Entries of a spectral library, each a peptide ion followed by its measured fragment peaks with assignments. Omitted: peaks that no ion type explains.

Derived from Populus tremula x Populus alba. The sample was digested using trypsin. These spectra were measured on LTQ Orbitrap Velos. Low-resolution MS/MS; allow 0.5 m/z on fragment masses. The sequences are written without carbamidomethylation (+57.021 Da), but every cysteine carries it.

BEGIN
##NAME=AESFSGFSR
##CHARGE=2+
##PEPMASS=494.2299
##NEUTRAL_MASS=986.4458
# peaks
173.1 [5] [a2]
201.0 [16] [b2]
262.2 [4] [y2]
288.2 [5] [b3]
385.3 [12] [y7-H2O²⁺]
409.2 [4] [y3]
417.3 [7] [b4-H2O]
466.3 [12] [y4]
485.4 [100] [precursor-H2O²⁺]
553.4 [19] [y5]
554.4 [3] [y5 isotope]
700.4 [10] [y6]
701.5 [2] [y6 isotope]
787.4 [47] [y7]
788.4 [18] [y7 isotope]
END
Confidence: 99%

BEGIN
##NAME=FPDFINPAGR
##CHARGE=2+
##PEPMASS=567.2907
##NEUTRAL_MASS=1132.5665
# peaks
217.2 [14] [a2]
360.2 [12] [b3]
400.3 [22] [y4]
494.1 [100] [y9²⁺]
507.4 [18] [b4]
514.3 [41] [y5]
558.2 [39] [precursor-H2O²⁺]
620.3 [16] [b5]
621.5 [6] [b5 isotope]
627.4 [22] [y6]
717.3 [5] [b6-NH3]
734.4 [7] [b6]
774.5 [15] [y7]
775.5 [7] [y7 isotope]
889.5 [17] [y8]
END
Confidence: 85%
Other candidates: FPDFLNPAGR 10%

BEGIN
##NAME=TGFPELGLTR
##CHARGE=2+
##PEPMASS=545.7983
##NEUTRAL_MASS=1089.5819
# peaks
288.3 [3] [b3-H2O]
306.0 [15] [b3]
393.3 [65] [y7²⁺]
446.2 [12] [y4]
466.9 [30] [y8²⁺]
559.5 [6] [y5]
645.4 [6] [b6]
688.5 [10] [y6]
785.5 [100] [y7]
786.5 [35] [y7 isotope]
END
Confidence: 99%

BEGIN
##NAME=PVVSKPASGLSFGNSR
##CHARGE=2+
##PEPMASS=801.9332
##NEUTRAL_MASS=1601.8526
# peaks
296.2 [7] [b3]
365.2 [3] [b4-H2O]
383.2 [8] [b4]
384.3 [2] [b4 isotope]
511.3 [16] [b5]
512.3 [3] [b5 isotope]
580.2 [2] [y5]
654.6 [6] [y13²⁺]
667.4 [4] [y6]
703.8 [5] [y14²⁺]
766.4 [6] [b8]
793.1 [6] [precursor-H2O²⁺]
837.5 [4] [y8]
924.6 [5] [y9]
925.5 [3] [y9 isotope]
1092.6 [100] [y11]
1093.7 [55] [y11 isotope]
1220.7 [5] [y12]
1221.8 [2] [y12 isotope]
1307.7 [5] [y13]
1308.7 [3] [y13 isotope]
END
Confidence: 99%